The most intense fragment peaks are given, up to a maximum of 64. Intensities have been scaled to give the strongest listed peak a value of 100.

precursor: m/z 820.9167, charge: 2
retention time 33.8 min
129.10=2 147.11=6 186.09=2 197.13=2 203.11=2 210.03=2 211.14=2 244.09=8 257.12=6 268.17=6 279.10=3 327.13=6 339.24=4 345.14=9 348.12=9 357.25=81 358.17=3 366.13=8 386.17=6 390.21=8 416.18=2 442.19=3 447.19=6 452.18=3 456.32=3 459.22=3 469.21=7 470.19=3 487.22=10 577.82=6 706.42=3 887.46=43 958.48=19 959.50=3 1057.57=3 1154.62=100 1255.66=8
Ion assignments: int. AN = 186.09, int. PV = 197.13, int. NE = 244.09, b3 = 257.12, int. PVA = 268.17, int. NET-H2O = 327.13, int. NET = 345.14, a4 = 358.17, b4 = 386.17, y4 = 390.21, int. ANET = 416.18, int. NETP = 442.19, a5 = 459.22, b5-H2O = 469.21, b5-NH3 = 470.19, b5 = 487.22, y12^2+ = 577.82, y9 = 887.46, y10 = 958.48, y11 = 1057.57, y12 = 1154.62, y13 = 1255.66
ID: AANETPVAPSVVDSGAR
P(correct): 0.90
Modifications: none
Monoisotopic mass: 1639.8166 Da
Mass error: +1.4 ppm
Cleavages seen: 7 of 16
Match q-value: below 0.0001
Source protein: Dihydrolipoamide acetyltransferase component of pyruvate dehydrogenase complex (RAM_47275, A0A9R0PAP7)
Precursor neutral mass: 1639.819 Da

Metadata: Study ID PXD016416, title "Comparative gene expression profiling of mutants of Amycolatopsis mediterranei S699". Source species: Amycolatopsis mediterranei S699. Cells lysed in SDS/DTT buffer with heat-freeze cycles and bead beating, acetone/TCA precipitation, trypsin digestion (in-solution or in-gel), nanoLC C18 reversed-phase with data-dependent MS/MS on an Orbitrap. Sample conditions: material: cells. Proteins were proteolysed with trypsin. Instrument: Q Exactive.